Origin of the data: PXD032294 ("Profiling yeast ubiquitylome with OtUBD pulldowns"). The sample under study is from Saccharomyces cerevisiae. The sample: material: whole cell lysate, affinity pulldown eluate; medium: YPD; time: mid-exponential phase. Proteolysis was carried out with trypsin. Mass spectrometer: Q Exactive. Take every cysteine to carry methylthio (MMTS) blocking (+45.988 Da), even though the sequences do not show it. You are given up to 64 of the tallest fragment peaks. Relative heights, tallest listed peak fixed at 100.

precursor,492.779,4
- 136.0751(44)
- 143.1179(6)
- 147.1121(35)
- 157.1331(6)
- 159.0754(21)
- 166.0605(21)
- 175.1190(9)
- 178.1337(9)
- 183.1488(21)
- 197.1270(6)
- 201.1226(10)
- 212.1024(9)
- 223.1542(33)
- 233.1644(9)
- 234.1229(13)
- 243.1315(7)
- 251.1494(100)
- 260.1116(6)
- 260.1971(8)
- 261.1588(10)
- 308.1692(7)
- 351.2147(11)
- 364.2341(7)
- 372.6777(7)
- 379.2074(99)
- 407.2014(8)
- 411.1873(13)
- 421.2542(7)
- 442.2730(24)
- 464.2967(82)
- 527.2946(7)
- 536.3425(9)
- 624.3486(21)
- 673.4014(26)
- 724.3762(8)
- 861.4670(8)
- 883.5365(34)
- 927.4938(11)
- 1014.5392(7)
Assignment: ASALNRLETEPLHYLIK
Chance of being right: 0.90
PTMs: none; Formula: C89H146N24O26; Intensity explained: 31%; Cleavages seen: 6 of 16; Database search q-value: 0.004; Organism: Saccharomyces cerevisiae; Measured neutral mass: 1967.087 Da
Assignments: y1 +K (147.11); y2 +I (260.20); y4 +YL (536.34); y5 +H (673.40); y7 +PL (883.54); y7²⁺ (442.27); b2 +AS (159.08); b3-H2O (212.10); internal LHYL (527.29); internal PLHYL (624.35); imm. Y (136.08)